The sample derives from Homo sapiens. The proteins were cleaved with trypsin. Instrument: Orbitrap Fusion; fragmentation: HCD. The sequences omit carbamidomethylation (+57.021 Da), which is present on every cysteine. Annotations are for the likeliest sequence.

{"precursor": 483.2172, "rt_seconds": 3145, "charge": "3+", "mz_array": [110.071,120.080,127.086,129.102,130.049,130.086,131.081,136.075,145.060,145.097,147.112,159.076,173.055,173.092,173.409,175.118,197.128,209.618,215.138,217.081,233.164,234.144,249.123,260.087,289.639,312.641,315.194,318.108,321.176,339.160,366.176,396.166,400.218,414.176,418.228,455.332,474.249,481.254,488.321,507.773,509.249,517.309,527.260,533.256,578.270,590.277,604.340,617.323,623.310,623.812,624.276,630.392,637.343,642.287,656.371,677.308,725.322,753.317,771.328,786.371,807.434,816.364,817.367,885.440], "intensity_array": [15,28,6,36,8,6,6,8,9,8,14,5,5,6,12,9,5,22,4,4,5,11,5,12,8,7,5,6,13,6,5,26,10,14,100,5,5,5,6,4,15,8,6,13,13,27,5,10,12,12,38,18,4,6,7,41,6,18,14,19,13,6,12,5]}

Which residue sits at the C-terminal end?
K = lysine.

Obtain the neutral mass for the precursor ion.
From (m/z − 1.00728) × 3 we get 1446.630 Da.

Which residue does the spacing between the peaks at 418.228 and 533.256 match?
The spacing comes out at 115.028. That corresponds to aspartate (D), residue mass 115.027.

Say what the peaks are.
y4: 418.228
y7: 677.308
b5-H2O: 624.276
y1-H2O: 129.102
immonium F: 120.080
y6: 590.277
b3-H2O: 396.166
y4++: 209.618
b6-H2O: 753.317
b4-H2O: 509.249
immonium H: 110.071
b6: 771.328
b3: 414.176
y1: 147.112
y3: 321.176
y5: 533.256
SGD internal: 260.087
y2: 234.144
y4-H2O: 400.218
SG internal: 145.060
b5-H2O++: 312.641
b5: 642.287
y1-NH3: 130.086
y7++: 339.160
b4: 527.260
GD internal: 173.055
HLN(deam) internal: 366.176
a2: 249.123
ES internal: 217.081

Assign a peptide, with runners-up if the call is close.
{"EFHLN(deam)ESGDPSSK": "99%"}

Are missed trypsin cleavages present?
No missed sites.

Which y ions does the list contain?
y1, y2, y3, y4, y5, y6 and y7.